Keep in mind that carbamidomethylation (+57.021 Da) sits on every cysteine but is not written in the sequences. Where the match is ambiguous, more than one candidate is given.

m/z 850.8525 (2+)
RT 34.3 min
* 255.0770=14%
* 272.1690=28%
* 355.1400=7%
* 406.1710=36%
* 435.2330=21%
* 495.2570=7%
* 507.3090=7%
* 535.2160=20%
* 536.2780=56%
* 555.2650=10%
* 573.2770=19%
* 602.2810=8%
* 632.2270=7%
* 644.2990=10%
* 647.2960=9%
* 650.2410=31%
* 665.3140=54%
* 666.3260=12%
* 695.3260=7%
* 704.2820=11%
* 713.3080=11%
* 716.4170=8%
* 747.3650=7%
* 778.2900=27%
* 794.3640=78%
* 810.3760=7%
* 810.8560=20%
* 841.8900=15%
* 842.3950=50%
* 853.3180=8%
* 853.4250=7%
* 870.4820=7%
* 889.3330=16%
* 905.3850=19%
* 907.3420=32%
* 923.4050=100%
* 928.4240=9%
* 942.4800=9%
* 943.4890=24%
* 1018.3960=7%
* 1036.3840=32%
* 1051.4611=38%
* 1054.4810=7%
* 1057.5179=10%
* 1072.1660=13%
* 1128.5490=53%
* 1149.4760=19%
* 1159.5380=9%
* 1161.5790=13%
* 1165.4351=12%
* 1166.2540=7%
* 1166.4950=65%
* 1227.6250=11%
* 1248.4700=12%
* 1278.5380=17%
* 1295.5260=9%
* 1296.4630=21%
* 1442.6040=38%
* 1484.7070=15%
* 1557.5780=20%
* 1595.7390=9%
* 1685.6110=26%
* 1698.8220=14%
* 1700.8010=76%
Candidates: {"[-17.0265]-QFFEDQEEETYPR": "99%"}
Elemental formula: C76H101N17O28
Calculated mass: 1699.7002 Da
Mass error: -5.7 ppm
Backbone bonds with an ion: 10 of 12
Organism: Periconia digitata
Precursor neutral mass: 1699.690 Da
Peak labels:
272.1690  y2
435.2330  y3
536.2780  y4
665.3140  y5
794.3640  y6
923.4050  y7
1051.4611  y8
1166.4950  y9
1295.5260  y10
1442.6040  y11
406.1710  b3
535.2160  b4
650.2410  b5
778.2900  b6
907.3420  b7
1036.3840  b8
1165.4351  b9
905.3850  y7-H2O
1149.4760  y9-NH3
632.2270  b5-H2O
889.3330  b7-H2O
1248.4700  b10-H2O

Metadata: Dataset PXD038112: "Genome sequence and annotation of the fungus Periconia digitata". The biological source of the sample is Periconia digitata. Conditions of this sample: strain: Y3 (CNCM I-4278); material: mycelium. Protease used: trypsin. Data were collected on timsTOF Pro.